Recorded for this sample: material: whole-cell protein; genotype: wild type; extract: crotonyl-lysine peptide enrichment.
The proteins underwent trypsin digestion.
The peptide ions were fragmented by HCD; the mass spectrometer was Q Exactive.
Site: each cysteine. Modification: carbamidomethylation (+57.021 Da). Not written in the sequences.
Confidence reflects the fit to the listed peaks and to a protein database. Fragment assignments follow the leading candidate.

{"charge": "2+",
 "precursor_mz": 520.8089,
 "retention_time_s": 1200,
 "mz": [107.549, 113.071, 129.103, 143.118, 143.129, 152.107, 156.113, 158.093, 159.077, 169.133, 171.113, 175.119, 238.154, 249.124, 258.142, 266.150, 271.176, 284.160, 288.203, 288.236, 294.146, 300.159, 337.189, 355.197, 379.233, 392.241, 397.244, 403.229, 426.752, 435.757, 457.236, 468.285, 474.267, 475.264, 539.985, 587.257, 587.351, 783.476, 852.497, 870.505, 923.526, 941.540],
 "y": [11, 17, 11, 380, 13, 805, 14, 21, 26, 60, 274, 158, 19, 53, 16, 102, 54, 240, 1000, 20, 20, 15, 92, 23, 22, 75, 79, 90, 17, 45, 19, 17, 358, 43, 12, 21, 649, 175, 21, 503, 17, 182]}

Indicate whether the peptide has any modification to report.
Yes: crotonylation on K4.

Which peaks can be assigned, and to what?
143.118: a2
158.093: y1-17
159.077: internal AS
171.113: b2
175.119: y1
258.142: b3
266.150: internal SK[+68.0262]-18
271.176: y2-17
284.160: internal SK[+68.0262]
288.203: y2
337.189: internal ASK[+68.0262]-18
355.197: internal ASK[+68.0262]
379.233: internal SK[+68.0262]L-18
392.241: y6^2
397.244: internal SK[+68.0262]L
403.229: y3
426.752: y7-18^2
435.757: y7^2
457.236: y4-17
468.285: internal ASK[+68.0262]L
474.267: y4
587.351: y5
783.476: y6
852.497: y7-18
870.505: y7
923.526: y8-18
941.540: y8

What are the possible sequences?
VASK[+68.0262]LADLR, 99%